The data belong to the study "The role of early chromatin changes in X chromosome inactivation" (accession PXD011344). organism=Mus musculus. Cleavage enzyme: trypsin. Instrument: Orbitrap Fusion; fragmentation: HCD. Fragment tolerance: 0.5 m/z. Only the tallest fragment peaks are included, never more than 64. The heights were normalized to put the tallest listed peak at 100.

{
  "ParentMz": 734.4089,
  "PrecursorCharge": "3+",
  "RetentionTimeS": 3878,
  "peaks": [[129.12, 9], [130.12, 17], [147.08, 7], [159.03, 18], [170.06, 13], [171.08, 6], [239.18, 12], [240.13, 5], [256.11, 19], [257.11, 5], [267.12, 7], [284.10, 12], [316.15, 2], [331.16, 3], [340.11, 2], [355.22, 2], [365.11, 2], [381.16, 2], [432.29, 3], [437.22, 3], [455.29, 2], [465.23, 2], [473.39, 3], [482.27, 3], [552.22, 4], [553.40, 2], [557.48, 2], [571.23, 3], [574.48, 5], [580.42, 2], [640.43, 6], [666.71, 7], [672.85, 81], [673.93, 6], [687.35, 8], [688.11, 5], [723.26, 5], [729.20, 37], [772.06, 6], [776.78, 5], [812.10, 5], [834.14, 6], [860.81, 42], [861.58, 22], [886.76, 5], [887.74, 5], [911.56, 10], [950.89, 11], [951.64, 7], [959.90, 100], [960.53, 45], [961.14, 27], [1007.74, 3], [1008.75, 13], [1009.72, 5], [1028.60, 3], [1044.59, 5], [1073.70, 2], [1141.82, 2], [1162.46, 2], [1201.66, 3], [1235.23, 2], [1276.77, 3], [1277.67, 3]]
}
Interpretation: WPPTPAPRPSTSLGNPLTALK (very strong)
Mods: none
Formula: C101H161N27O28
Intensity explained: 50%
Bonds covered: 10 of 20
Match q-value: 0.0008
Protein: SH3KBP1-binding protein 1 (Shkbp1, Q6P7W2)
Residues the ladder does not order: P7-P9, S10-L17, A19-L20
Assigned peaks: 129.12 = y1-H2O+ | 130.12 = y1-NH3+ | 147.08 = y1+ | 159.03 = immonium W | 256.11 = a2+ | 284.10 = b2+ | 331.16 = y3+ | 381.16 = b3+ | 432.29 = y4+ | 482.27 = b4+ | 672.85 = y20+++ | 776.78 = y15++ | 812.10 = y16++ | 860.81 = y17++ | 950.89 = y19-H2O++ or y19-NH3++ | 959.90 = y19++ | 1201.66 = y12+